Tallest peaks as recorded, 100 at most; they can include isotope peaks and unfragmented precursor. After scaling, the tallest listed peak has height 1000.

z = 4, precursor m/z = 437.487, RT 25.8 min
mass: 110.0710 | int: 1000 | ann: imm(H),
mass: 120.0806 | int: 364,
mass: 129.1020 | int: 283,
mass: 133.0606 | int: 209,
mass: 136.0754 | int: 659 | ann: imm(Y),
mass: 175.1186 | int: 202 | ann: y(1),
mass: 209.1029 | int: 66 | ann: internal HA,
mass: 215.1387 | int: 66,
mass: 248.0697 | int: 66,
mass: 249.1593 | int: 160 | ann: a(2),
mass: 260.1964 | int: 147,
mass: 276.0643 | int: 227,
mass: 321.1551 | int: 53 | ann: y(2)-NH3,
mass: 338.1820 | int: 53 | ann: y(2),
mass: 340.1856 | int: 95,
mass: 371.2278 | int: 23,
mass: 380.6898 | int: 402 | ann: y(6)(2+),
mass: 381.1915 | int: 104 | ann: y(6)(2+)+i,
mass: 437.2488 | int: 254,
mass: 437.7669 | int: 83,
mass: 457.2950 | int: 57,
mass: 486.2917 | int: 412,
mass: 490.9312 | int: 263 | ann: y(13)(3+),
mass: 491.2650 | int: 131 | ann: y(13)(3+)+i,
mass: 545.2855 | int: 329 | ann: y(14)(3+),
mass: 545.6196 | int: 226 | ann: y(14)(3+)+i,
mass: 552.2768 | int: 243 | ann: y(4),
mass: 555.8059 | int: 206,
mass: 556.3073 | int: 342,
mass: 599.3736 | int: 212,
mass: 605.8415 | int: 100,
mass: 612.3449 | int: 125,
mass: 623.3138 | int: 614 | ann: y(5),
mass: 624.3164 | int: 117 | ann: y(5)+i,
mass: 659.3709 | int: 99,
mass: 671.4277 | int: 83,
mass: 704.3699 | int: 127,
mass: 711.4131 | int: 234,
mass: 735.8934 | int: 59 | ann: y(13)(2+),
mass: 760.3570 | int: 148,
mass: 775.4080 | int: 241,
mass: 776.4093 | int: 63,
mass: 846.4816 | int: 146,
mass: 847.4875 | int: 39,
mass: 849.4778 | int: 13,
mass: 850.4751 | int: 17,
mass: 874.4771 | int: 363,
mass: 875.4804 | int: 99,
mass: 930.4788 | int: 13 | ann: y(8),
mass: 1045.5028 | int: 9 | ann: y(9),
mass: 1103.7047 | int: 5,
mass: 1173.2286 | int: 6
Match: IYAVRVDAVHADVYR (99%)
Modifications: none | Theoretical neutral mass: 1745.9213 Da | Explained intensity: 49% | Bonds covered: 9 of 14 | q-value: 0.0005 | Protein match: Condensin complex subunit 2 (NCAPH, Q15003) | Neutral mass: 1745.919 Da

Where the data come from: Sample organism: Homo sapiens. Protease: trypsin. The technique used to fragment the peptides was HCD.